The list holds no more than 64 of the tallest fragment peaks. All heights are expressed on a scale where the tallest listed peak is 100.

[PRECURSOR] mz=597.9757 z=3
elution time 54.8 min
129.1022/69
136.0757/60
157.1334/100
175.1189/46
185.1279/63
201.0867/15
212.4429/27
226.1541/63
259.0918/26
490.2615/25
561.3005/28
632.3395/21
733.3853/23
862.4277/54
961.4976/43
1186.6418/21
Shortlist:
  LAEEYPKVETAASLDR (confidence 99%)
Modifications: none
Calculated monoisotopic mass: 1790.9050 Da
Precursor error: +0.1 ppm
Explained intensity: 86%
Backbone bonds with an ion: 9 of 15
Protein: DNA-directed RNA polymerase subunit beta' (rpoC, A0AAJ5VCT3)
Matched peaks: 175.1189 y1, 490.2615 y4, 561.3005 y5, 632.3395 y6, 733.3853 y7, 862.4277 y8, 961.4976 y9, 1186.6418 y11, 185.1279 b2, 157.1334 a2, 201.0867 int(AE), 226.1541 int(PK), 259.0918 int(EE), 136.0757 Imm-Y

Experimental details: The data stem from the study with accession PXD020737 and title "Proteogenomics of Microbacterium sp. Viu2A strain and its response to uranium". This one is from Microbacterium sp. Conditions of this sample: strain: Viu2A. Peptides were generated by digestion with trypsin. Instrument | Q Exactive HF.